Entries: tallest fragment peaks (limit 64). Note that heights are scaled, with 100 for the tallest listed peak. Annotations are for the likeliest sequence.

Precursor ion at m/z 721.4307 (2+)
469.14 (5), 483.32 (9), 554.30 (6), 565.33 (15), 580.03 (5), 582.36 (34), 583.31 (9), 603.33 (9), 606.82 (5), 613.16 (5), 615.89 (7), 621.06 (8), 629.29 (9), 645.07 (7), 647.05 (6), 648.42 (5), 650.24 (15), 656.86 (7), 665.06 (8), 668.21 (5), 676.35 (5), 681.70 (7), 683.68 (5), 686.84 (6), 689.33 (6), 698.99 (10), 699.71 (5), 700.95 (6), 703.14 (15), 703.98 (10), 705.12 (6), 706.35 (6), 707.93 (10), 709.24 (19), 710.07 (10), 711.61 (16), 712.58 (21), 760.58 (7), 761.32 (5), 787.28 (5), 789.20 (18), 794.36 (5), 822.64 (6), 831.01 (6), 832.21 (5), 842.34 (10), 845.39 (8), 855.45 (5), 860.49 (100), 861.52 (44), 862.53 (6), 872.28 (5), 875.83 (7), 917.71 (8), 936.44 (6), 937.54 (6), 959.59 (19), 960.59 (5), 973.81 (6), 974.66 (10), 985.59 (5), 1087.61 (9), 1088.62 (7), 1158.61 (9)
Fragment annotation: 483.32 b5, 554.30 a6, 565.33 b6-NH3, 582.36 b6, 583.31 b6 isotope, 629.29 y12++, 650.24 y6, 712.58 p-H2O++, 860.49 y8, 861.52 y8 isotope, 959.59 y9, 960.59 y9 isotope, 1087.61 y10, 1088.62 y10 isotope, 1158.61 y11
Rank 1: IAVAQVPIGTFLGR, almost certain
PTMs: none; Chemical formula: C67H112N18O17; Bond coverage: 6 of 13; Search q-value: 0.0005; From protein: FAD/NAD(P)-binding domain-containing protein (KP509_37G010700, A0A8T2Q637); Species: Ceratopteris richardii

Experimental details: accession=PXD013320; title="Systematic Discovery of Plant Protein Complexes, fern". The sample originates from Ceratopteris richardii. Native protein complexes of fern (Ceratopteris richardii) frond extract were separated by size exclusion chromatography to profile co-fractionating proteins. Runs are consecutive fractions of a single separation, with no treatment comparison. The proteins underwent trypsin digestion. Analysis was carried out on Orbitrap Fusion. The fragment scans are low resolution (about ±0.5 m/z).